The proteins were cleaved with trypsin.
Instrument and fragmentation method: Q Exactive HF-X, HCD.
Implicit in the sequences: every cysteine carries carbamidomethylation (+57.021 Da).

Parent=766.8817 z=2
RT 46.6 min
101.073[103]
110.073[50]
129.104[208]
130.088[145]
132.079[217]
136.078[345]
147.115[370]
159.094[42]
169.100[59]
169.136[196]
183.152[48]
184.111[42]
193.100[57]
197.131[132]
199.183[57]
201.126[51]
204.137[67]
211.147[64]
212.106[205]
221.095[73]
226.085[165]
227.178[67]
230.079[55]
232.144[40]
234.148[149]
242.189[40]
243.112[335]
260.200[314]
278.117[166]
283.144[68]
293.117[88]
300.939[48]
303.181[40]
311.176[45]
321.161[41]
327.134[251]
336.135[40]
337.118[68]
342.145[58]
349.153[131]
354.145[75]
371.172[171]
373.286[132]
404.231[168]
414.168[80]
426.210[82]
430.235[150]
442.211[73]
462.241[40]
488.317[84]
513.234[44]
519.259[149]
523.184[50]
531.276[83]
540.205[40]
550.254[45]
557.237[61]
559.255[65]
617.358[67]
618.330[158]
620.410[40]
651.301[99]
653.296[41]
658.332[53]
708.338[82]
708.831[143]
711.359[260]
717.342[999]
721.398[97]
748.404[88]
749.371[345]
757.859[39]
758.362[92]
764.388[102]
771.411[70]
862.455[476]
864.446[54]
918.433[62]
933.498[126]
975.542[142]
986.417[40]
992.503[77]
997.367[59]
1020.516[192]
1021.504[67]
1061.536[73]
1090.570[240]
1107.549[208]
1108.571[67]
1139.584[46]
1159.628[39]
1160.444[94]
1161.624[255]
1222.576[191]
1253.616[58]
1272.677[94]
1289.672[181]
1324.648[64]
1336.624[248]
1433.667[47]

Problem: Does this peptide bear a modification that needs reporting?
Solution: No modification to report.

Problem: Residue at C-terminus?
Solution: K = lysine.

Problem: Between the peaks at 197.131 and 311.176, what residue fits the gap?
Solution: Gap: 114.045 | Match: asparagine (N) | Residue mass: 114.043

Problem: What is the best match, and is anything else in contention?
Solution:
- VPNDSSANMEDILK	0.90

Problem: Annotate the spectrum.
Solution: 129.104 -> y1-H2O+, 130.088 -> y1-NH3+, 147.115 -> y1+, 169.136 -> a2+, 197.131 -> b2+, 242.189 -> y2-H2O+, 260.200 -> y2+, 311.176 -> b3+, 327.134 -> int(PND), 373.286 -> y3+, 414.168 -> int(PNDS), 488.317 -> y4+, 513.234 -> b5+, 617.358 -> y5+, 653.296 -> b7-H2O+, 708.338 -> y13-H2O++, 708.831 -> y13-NH3++, 717.342 -> y13++, 748.404 -> y6+, 758.362 -> precursor-NH3++, 1020.516 -> y9+, 1107.549 -> y10+, 1222.576 -> y11+, 1336.624 -> y12+, 1433.667 -> y13+
Looks chimeric with: NQQADILMVDTAGR, 2+, precursor 766.39. Ions: 232.144 -> y2+, 243.112 -> b2+, 303.181 -> y3+, 371.172 -> b3+, 404.231 -> y4+, 442.211 -> b4+, 519.259 -> y5+, 557.237 -> b5+, 618.330 -> y6+, 749.371 -> y7+, 862.455 -> y8+, 975.542 -> y9+, 1090.570 -> y10+, 1289.672 -> y12+